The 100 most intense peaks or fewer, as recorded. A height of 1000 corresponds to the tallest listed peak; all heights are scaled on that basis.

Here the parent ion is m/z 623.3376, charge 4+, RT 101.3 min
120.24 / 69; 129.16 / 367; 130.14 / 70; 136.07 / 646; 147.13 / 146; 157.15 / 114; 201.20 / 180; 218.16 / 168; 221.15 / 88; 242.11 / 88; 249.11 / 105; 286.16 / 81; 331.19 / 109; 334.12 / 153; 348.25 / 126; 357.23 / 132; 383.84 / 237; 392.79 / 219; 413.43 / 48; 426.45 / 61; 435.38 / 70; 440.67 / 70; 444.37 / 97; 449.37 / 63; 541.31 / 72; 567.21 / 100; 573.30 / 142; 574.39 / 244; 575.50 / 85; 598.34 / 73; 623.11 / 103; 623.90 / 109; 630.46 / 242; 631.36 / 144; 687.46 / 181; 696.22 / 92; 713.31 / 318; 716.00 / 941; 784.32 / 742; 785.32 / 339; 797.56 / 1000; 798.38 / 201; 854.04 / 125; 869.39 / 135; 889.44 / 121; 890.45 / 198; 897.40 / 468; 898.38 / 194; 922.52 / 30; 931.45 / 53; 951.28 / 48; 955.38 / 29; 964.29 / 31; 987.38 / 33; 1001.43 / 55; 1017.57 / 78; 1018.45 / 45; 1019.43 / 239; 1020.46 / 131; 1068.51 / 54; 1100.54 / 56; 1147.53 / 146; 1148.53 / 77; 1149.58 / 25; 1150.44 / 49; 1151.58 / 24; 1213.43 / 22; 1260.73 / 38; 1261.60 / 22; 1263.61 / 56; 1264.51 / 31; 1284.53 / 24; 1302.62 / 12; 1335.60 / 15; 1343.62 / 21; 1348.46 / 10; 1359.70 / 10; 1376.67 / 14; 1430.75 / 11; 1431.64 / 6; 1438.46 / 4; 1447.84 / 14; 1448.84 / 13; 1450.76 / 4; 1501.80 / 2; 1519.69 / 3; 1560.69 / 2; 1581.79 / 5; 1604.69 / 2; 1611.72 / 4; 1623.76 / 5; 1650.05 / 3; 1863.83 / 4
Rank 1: QLRDAEALYGLLKEEMGEILAK
P(correct): 0.98
Modified residues: none
Monoisotopic mass: 2489.3200 Da
Precursor error: +0.5 ppm
Ions assigned:
y1 147.13
y2 218.16
y3 331.19
y4 444.37
y5 573.30
y8 890.45
y9 1019.43
y10 1147.53
y10^2+ 574.39
y11 1260.73
y12^2+ 687.46
y13 1430.75
y13^2+ 716.00
y14^2+ 797.56
y15^2+ 854.04
y16^2+ 889.44
b2 242.11
b6 713.31
b6^2+ 357.23
b7 784.32
b7^2+ 392.79
b8 897.40
b8^2+ 449.37
b12 1343.62
b16^2+ 931.45
y1-H2O 129.16
y9-H2O 1001.43
b5-NH3 567.21
b6-NH3 696.22
b6-H2O^2+ 348.25
b7-H2O^2+ 383.84
b10-NH3 1100.54
a8 869.39
imm. Y 136.07
b7 M+1 785.32
b8 M+1 898.38
y9 M+1 1020.46
y10 M+1 1148.53
y11 M+1 1261.60
y13 M+1 1431.64

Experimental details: Peptides were produced with trypsin as the protease. Instrument: Orbitrap Fusion, HCD. Fragment tolerance: 0.5 m/z.